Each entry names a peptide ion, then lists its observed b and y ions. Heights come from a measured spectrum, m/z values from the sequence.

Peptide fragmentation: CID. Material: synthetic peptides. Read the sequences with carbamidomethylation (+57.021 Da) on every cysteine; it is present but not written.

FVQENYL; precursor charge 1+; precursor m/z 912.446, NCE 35
375.20 <5> b3, 504.25 <7> b4, 538.25 <4> y4, 618.29 <19> b5, 666.31 <12> y5, 765.38 <1> y6, 781.35 <100> b6

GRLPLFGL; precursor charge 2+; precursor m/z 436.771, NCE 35
132.10 <8> y1, 189.12 <54> y2, 214.13 <4> b2, 327.21 <11> b3, 336.19 <39> y3, 342.71 <7> b6^2+, 371.22 <31> b7^2+, 408.26 <1> y7^2+,
424.27 <2> b4, 537.35 <48> b5, 546.33 <12> y5, 659.41 <6> y6, 684.42 <100> b6, 741.44 <38> b7

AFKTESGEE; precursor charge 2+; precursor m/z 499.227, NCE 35
148.06 <11> y1, 219.11 <23> b2, 277.10 <3> y2, 332.67 <4> b6^2+, 334.12 <7> y3, 347.21 <10> b3, 361.18 <1> b7^2+, 390.17 <2> y7^2+,
421.16 <31> y4, 425.70 <16> b8^2+, 448.26 <5> b4, 463.71 <16> y8^2+, 550.20 <5> y5, 577.30 <24> b5, 651.25 <37> y6, 664.33 <16> b6,
721.35 <9> b7, 779.34 <100> y7, 850.39 <66> b8, 926.41 <3> y8